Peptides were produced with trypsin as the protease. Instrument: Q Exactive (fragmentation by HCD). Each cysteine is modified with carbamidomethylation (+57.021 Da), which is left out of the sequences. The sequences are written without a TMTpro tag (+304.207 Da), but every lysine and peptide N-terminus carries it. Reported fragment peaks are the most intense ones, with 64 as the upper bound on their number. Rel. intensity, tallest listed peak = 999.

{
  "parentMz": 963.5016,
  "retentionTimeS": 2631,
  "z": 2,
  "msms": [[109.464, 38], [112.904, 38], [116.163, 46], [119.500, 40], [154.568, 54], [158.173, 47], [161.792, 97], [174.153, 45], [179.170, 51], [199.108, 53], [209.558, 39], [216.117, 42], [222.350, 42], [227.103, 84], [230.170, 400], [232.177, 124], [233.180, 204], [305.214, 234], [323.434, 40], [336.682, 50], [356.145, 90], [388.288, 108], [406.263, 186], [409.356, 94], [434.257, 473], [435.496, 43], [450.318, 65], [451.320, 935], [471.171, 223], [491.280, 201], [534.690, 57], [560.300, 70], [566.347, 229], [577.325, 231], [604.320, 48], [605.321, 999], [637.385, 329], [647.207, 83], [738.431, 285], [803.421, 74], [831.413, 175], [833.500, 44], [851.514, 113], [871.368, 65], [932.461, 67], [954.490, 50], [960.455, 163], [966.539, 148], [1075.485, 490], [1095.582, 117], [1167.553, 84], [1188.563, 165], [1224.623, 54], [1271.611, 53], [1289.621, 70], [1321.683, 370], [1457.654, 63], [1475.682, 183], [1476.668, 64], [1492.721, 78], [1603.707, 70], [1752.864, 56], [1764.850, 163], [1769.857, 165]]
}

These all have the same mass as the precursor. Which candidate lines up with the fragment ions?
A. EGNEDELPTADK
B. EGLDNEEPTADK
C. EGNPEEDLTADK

EGNPEEDLTADK, candidate C. Series b and y, matched ions: 12 for A, 11 for B and 19 for C.

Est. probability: 99%
Matched peaks:
m/z 605.321: b3
m/z 451.320: y1
m/z 1075.485: b7
m/z 434.257: b1
m/z 1321.683: y9
m/z 637.385: y3
m/z 738.431: y4
m/z 305.214: whole tag
m/z 577.325: a3
m/z 566.347: y2
m/z 471.171: internal-PEED
m/z 491.280: b2
m/z 406.263: a1
m/z 1475.682: b11
m/z 831.413: b5
m/z 1188.563: b8
m/z 960.455: b6
m/z 966.539: y6
m/z 1095.582: y7
m/z 851.514: y5
m/z 356.145: internal-PEE
m/z 227.103: internal-PE
m/z 1492.721: y11
m/z 803.421: a5
m/z 1289.621: b9
m/z 932.461: a6
m/z 1457.654: b11-H2O
m/z 1224.623: y8
m/z 199.108: internal-PE-CO
m/z 1271.611: b9-H2O
m/z 954.490: precursor-H2O^2
m/z 833.500: y5-H2O